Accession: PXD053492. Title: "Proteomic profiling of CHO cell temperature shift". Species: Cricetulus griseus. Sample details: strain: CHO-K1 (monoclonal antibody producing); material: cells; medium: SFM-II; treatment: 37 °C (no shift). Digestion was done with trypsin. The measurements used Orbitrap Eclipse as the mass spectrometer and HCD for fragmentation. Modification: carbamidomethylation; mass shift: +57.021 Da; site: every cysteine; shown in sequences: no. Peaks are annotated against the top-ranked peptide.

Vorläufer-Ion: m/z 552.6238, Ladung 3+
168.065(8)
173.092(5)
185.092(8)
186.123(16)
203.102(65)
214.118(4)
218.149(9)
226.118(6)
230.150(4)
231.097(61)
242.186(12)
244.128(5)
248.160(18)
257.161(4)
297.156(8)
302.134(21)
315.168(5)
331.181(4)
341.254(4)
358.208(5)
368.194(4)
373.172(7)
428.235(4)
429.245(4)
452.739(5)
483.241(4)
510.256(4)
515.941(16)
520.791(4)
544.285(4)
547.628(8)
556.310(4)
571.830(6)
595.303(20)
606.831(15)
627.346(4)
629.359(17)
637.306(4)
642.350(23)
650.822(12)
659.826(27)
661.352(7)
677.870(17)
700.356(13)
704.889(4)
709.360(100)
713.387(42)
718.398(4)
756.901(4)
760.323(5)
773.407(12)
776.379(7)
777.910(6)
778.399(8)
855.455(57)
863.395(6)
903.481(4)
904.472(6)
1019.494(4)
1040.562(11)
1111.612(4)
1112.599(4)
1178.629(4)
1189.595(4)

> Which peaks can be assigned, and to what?
248.160 (y2 +TK) | 629.359 (y6) | 855.455 (y8 +PE) | 428.235 (y8²⁺) | 1040.562 (y10 +GK) | 520.791 (y10²⁺) | 1111.612 (y11 +A) | 556.310 (y11²⁺) | 606.831 (y12²⁺ +T) | 642.350 (y13²⁺ +A) | 677.870 (y14²⁺ +A) | 713.387 (y15²⁺ +A) | 777.910 (y16²⁺ +E) | 231.097 (b2 +TE) | 302.134 (b3 +A) | 373.172 (b4 +A) | 230.150 (y2-H2O) | 203.102 (a2) | 173.092 (internal AT) | 186.123 (internal GK) | 214.118 (internal AAA) | 226.118 (internal AAT-H2O) | 244.128 (internal AAT) | 257.161 (internal AGK) | 315.168 (internal AAAT) | 358.208 (internal TAGK)

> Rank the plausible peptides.
TEAAATAGKPEPNAVTK, very high, 99%